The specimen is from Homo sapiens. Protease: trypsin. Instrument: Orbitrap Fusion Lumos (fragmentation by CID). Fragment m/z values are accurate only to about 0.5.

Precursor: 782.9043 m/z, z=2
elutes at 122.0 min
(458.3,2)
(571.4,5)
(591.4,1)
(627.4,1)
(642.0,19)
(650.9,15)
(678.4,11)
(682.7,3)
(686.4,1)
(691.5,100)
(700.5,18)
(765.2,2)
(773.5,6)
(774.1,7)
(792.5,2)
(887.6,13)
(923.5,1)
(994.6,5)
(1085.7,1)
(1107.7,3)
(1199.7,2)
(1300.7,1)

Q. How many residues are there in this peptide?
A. 12 amino acid residues.

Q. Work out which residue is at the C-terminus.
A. It is phenylalanine (F).

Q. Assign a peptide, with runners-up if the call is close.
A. (tmt)-NQVAMNPTNTVF
Est. probability: 99%

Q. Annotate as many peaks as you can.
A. 678.4 y6, 792.5 y7, 923.5 y8, 994.6 y9, 571.4 b3, 773.5 b5, 887.6 b6, 1085.7 b8, 1199.7 b9, 1300.7 b10, 774.1 precursor-18^2